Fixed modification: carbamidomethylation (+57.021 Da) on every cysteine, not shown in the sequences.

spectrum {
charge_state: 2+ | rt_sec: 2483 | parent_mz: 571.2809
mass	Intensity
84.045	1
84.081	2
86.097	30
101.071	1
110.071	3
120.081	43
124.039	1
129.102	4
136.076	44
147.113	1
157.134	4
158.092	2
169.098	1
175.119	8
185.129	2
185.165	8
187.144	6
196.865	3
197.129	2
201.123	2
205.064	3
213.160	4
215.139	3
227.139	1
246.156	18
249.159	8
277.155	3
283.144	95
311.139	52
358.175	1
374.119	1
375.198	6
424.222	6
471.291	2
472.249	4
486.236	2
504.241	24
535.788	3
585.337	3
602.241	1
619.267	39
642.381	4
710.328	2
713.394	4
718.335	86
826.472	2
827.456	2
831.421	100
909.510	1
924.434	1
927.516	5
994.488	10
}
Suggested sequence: FYIVDEEAR, 99%
Precursor mass error: +1.8 ppm
Backbone bonds with an ion: 8 of 8
Source protein: N-acetyltransferase domain-containing protein (SMACR_08486, A0A8S9A124)
Protein's organism: Sordaria macrospora
Precursor neutral mass: 1140.547 Da
Residues the ladder does not order: none
Labelled peaks:
ion	m/z
E-H2O immonium	84.045
L/I immonium	86.097
F immonium	120.081
Y immonium	136.076
y1-NH3	158.092
y1	175.119
int(IV-CO)	185.165
int(IV)	213.160
y2	246.156
int(YI-CO)	249.159
int(YI)	277.155
a2	283.144
b2	311.139
y3-NH3	358.175
int(DEE)	374.119
y3	375.198
b3	424.222
y4	504.241
y5-NH3	602.241
y5	619.267
y6	718.335
y7	831.421
y8	994.488

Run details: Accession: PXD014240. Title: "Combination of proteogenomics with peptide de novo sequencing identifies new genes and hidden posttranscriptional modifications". organism=Sordaria macrospora. Sample details: strain: R19027 (wild type); genotype: wild type; genome: PRJNA391581; material: mycelium; time: 7 days; medium: BMM liquid medium; method: trypsin digestion, pH 8. Proteins were subjected to digestion with trypsin.